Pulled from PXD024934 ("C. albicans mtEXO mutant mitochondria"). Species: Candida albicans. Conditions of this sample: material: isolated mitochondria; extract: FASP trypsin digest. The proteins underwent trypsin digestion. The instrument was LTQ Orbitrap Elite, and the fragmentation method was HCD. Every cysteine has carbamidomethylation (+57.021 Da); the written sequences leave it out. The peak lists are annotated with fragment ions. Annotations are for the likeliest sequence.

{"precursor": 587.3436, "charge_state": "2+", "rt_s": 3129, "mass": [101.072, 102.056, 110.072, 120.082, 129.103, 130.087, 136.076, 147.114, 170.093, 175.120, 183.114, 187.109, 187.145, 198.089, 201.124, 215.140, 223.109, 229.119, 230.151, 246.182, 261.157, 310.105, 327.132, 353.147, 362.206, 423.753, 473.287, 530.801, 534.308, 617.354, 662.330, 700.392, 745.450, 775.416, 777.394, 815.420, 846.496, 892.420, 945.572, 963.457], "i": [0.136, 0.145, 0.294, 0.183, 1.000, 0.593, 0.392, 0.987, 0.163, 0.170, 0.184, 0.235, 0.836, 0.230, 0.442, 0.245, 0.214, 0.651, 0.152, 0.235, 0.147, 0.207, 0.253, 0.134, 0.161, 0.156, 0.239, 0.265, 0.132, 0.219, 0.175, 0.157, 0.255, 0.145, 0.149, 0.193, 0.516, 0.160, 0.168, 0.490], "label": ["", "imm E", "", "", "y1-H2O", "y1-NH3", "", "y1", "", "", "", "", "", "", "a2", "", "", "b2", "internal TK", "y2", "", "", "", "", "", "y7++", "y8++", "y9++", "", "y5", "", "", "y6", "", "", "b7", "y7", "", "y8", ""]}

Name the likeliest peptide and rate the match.
LDVTKEELVK
Chance of being right: 99%
Also possible: n/a

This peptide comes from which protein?
Glucose-signaling factor 2 (CAALFM_C100210CA, A0A1D8PC56), residues 225 to 234.